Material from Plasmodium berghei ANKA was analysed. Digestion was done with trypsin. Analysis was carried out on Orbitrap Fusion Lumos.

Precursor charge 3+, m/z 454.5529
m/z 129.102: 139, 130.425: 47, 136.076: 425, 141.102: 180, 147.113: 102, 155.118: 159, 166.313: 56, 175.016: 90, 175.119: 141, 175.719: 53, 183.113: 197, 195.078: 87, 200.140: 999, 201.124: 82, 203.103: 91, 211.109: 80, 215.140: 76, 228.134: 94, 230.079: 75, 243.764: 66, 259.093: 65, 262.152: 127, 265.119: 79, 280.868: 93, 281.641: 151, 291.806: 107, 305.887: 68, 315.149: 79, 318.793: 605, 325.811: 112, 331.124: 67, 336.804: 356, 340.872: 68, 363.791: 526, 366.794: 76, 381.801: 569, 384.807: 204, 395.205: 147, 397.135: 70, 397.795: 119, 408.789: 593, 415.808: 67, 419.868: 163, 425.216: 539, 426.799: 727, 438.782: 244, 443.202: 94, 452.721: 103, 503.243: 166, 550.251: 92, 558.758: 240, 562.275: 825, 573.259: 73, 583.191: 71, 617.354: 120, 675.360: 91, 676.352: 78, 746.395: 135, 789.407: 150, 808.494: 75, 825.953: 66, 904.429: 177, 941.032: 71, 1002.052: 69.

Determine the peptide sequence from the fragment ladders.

Precursor neutral mass is 1360.637 Da (m/z 454.5529, charge state 3+).

For the y series, read from the C-terminus and start from water plus a proton (19.018):
y1 175.119: +156.101 = R
y2 262.152: +87.033 = S
y3 425.216: +163.064 = Y
y4 562.275: +137.059 = H
y5 675.360: +113.085 = L/I
y6 789.407: +114.047 = N
y7 904.429: +115.022 = D
End of the y ladder to MH+: 457.22 = a stretch of undetermined residues

b series, read from the N-terminus, starting from a proton (1.007):
b2 228.134: +227.127 = a gap, perhaps A + R, or L/I + N, or Q + V
b 573.259: +345.125 = a stretch of undetermined residues

Joining the ladders at b 228.134 and y 904.429: 230.09 = a gap, perhaps E + T

Partial sequence: [227.127][230.09]DNLHYSR. Mass does not tell L from I, so L stands for either.

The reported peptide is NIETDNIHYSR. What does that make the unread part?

227.127: NI, 227.127 by calculation
230.09: ET, 230.090 by calculation
Total: 1360.637 Da calculated, 1360.637 Da from the precursor.

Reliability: very high
Annotation:
136.076  imm Y
175.119  y1+
200.140  a2+
211.109  b2-NH3+
228.134  b2+
262.152  y2+
281.641  y4++
331.124  internal TDN
395.205  y6++
425.216  y3+
452.721  y7++
503.243  y8++
558.758  y9-H2O++
562.275  y4+
573.259  b5+
675.360  y5+
789.407  y6+
904.429  y7+